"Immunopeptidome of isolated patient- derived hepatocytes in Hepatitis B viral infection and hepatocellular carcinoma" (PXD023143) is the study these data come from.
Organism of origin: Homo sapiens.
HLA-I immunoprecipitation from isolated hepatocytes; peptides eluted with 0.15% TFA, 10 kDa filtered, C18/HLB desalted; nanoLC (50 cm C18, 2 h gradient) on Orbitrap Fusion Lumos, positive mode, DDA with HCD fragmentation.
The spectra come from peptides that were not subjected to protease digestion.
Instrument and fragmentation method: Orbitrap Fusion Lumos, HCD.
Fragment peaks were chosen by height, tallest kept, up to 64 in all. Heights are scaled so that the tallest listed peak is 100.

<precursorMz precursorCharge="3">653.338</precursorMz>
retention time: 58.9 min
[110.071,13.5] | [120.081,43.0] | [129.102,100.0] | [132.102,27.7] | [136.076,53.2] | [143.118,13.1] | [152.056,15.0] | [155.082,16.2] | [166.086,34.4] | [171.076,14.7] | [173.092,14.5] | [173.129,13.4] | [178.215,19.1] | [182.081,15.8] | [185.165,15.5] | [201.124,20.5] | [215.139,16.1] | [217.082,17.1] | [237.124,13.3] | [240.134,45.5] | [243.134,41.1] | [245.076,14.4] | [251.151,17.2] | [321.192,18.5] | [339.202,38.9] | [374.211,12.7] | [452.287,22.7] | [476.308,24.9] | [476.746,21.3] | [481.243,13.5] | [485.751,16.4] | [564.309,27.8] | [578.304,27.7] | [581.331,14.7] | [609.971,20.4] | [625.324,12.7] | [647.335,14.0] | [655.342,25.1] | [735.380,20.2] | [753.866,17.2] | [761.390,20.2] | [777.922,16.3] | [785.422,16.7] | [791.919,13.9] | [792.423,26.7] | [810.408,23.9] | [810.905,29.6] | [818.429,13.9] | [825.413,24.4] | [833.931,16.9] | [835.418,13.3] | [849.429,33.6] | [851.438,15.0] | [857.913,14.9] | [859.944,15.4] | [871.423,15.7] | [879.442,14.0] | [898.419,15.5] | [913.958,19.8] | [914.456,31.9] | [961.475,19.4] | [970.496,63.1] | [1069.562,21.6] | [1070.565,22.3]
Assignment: [-17.0265]-QKVLEDSDLKKSDIDEI [0.99]
Mods: cyclisation to pyroglutamate on the N-terminus; Share of listed intensity explained: 33%; Bonds covered: 9 of 16; Protein match: Endoplasmic reticulum chaperone BiP (HSPA5, P11021); Location: 343-359; Precursor neutral mass: 1956.992 Da; Order taken from the database: Q1-K2, D6-D8, L9-D13
Annotated peaks:
ion	m/z
y1+	132.10
b2+	240.13
y2-H2O+	243.13
b3-H2O+	321.19
b3+	339.20
b4+	452.29
b5-NH3+	564.31
b5+	581.33
parent-H2O+++	647.34
b13++	735.38
y13++	753.87
b14++	791.92
y14++	810.41
y14++ isotope	810.91
b15++	849.43
y15-NH3++	851.44
y15++	859.94
b8+	898.42
b16++	913.96
b16++ isotope	914.46